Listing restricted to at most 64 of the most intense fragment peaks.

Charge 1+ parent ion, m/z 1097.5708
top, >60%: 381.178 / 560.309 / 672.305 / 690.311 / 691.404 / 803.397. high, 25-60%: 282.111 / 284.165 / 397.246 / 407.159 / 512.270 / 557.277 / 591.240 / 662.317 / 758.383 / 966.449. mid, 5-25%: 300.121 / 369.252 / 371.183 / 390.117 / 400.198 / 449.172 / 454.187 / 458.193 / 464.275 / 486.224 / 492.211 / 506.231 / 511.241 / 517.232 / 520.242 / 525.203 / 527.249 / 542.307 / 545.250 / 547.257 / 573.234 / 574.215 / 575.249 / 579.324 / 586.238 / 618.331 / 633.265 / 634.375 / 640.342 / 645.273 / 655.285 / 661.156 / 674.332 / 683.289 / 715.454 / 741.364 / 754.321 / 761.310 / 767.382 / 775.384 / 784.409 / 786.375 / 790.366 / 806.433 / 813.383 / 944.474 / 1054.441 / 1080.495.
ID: YQDPSVLYI
Assignment confidence: 99%
Modifications: none | Precursor error: +17.7 ppm | Backbone bonds with an ion: 6 of 8 | Protein: Histone deacetylase 7 (HDAC7, Q8WUI4) | Protein positions: 719-727
Peak assignments: b6 = 690.311; b7 = 803.397; b6-H2O = 672.305; internal-PSVLY = 560.309; y6 = 691.404; b3 = 407.159; internal-PSVL = 397.246; b5 = 591.240; internal-PSV = 284.165; a6 = 662.317; internal-DPS-H2O = 282.111; b8 = 966.449; b5-H2O = 573.234; b7-NH3 = 786.375; internal-DPS = 300.121; y7 = 806.433; b5-NH3 = 574.215

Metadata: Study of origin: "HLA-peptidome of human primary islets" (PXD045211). Species sampled: Homo sapiens. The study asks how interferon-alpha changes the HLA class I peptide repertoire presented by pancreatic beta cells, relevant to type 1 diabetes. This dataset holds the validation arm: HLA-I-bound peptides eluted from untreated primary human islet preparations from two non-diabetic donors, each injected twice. Conditions of this sample: material: pancreatic islets; clinical group: non-diabetic donor; treatment: none (untreated); extract: HLA class I-bound peptides (W6/32 immunoprecipitation). Enzyme field: none; sample not digested. Measured on timsTOF SCP.